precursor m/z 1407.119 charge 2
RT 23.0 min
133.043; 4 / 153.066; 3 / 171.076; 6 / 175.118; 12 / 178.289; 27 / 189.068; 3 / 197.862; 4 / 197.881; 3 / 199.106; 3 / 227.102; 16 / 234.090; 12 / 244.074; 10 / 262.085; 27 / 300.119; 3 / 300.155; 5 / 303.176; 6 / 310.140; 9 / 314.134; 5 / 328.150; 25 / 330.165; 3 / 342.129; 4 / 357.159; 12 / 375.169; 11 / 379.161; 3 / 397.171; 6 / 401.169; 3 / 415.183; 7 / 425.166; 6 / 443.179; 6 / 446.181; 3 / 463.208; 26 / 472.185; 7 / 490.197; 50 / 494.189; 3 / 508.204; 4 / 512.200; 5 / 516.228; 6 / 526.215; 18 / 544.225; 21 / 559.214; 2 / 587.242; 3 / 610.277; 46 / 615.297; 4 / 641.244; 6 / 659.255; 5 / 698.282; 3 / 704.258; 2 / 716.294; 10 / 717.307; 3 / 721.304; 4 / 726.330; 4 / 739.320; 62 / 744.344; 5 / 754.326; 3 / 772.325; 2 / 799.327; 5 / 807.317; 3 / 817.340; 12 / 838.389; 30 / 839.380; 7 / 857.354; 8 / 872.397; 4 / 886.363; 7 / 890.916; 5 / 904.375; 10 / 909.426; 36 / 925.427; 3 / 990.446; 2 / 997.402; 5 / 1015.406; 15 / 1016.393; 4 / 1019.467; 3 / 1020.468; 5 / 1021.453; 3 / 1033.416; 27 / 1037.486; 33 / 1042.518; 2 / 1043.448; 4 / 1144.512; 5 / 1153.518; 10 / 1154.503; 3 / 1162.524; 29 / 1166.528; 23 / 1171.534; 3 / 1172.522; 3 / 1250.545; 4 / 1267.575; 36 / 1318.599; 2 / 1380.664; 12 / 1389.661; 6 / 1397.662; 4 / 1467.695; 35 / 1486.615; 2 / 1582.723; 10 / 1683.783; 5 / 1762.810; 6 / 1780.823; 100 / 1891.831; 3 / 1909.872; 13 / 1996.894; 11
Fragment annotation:
175.118,y1 +R
303.176,y2 +Q
463.208,y3 +C[+57.0215]
610.277,y4 +F
739.320,y5 +E
838.389,y6 +V
909.426,y7 +A
1037.486,y8 +Q
1166.528,y9 +E
1267.575,y10 +T
1380.664,y11 +L
1467.695,y12 +S
1582.723,y13 +D
1683.783,y14 +T
1780.823,y15 +P
890.916,y15^2
1909.872,y16 +E
1996.894,y17 +S
1162.524,y20^2 +PET
262.085,b2 +C[+57.0215]T
375.169,b3 +L
490.197,b4 +D
716.294,b6 +PE
817.340,b7 +T
904.375,b8 +S
1033.416,b9 +E
446.181,y3-NH3
721.304,y5-H2O
1019.467,y8-H2O
1020.468,y8-NH3
1250.545,y10-NH3
1762.810,y15-H2O
990.446,y17-NH3^2
1153.518,y20-H2O^2
1318.599,y23-NH3^2
244.074,b2-H2O
357.159,b3-H2O
472.185,b4-H2O
698.282,b6-H2O
799.327,b7-H2O
886.363,b8-H2O
1015.406,b9-H2O
133.043,a1
234.090,a2
199.106,PT internal
227.102,PE internal
300.155,AVE internal
310.140,PET-H2O internal
314.134,SEP internal
328.150,PET internal
330.165,TLD internal
342.129,DPE internal
401.169,PTDS internal
415.183,PETS internal
443.179,DPET internal
544.225,PETSE internal
615.297,PTDSLT internal
Top hit: C[+57.0215]TLDPETSEPTDSLTEQAVEFC[+57.0215]QR
Certainty: confident
Modifications: carbamidomethylation on C1 and carbamidomethylation on C22 | Cleavages seen: 21 of 23 | Organism: Mus musculus | Order not shown by the fragments: C1-T2, P5-E6

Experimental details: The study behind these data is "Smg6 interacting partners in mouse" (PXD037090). Sample organism: Mus musculus. Recorded for this sample: material: chromatoid body from testis; genotype: Smg6 germ-cell conditional knockout (Ngn3-Cre); extract: DDX4 immunoprecipitation (chromatoid body isolation). Protease for the digest: trypsin. Instrument and fragmentation method: LTQ Orbitrap Elite, HCD.